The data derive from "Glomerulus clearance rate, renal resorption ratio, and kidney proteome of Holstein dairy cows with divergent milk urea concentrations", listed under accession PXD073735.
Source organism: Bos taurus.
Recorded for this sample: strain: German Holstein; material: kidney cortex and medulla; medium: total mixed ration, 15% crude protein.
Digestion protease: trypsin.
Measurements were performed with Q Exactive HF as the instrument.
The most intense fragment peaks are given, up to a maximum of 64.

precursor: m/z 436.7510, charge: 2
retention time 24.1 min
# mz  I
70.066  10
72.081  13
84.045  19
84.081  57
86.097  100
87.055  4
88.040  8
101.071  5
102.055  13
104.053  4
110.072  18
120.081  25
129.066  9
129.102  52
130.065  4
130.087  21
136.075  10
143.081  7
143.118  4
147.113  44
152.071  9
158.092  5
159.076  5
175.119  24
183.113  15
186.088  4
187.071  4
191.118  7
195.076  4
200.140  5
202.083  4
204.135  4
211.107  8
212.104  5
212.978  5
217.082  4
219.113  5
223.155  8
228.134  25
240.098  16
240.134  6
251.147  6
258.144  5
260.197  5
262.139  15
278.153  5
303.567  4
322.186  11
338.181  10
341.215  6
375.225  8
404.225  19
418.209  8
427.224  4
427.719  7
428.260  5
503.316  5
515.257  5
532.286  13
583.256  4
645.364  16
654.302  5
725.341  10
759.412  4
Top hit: LNLQTGAR, 99%
Modified residues: none | Explained intensity: 33% | From protein: Nucleotide exchange factor SIL1 (SIL1, Q32KV6) | Location: 90-97 | Measured neutral mass: 871.487 Da
Assignments: 84.045 -> immonium Q-NH3, 86.097 -> immonium L/I, 87.055 -> immonium N, 101.071 -> immonium Q, 158.092 -> y1-NH3+, 175.119 -> y1+, 200.140 -> a2+, 211.107 -> b2-NH3+, 228.134 -> b2+, 341.215 -> b3+, 404.225 -> y4+, 515.257 -> y5-NH3+, 532.286 -> y5+, 645.364 -> y6+, 759.412 -> y7+